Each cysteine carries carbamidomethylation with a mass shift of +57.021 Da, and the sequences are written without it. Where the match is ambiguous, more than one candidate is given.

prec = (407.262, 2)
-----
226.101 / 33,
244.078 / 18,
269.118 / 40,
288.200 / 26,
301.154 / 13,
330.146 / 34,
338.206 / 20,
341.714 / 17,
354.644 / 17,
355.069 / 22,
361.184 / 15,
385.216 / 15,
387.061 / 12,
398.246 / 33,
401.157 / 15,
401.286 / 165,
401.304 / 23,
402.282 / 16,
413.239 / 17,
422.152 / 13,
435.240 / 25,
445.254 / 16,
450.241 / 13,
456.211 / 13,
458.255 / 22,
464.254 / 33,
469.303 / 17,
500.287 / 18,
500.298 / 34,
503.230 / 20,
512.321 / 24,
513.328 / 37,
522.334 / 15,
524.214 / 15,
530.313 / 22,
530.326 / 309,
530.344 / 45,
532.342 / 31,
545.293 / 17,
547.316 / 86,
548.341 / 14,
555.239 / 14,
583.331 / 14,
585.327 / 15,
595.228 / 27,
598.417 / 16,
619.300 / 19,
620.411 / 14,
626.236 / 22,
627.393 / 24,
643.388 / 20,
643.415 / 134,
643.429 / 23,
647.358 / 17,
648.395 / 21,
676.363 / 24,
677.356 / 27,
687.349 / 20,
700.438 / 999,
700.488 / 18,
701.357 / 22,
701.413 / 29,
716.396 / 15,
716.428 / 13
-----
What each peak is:
700.438,y6
530.326,y4
401.286,y3
643.415,y5
288.200,y2
512.321,y4-18
469.303,int LEII
341.714,y6-18(2+)
413.239,b4
Top hit: LGLEIIR
Probability: 98%
Elemental formula: C37H68N10O10
Calculated monoisotopic mass: 812.5120 Da
Intensity explained: 58%
Backbone bonds with an ion: 5 of 6
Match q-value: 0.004
Protein: DUF2147 domain-containing protein (D1631_06540, A0A3M7L9J9)
Protein positions: 78-84
Protein's organism: Chryseobacterium nematophagum

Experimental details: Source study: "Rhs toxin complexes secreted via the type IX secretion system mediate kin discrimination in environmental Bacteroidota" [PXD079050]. In terms of species, the sample is from Chryseobacterium nematophagum. Digestion: trypsin. The peptides were measured on timsTOF HT.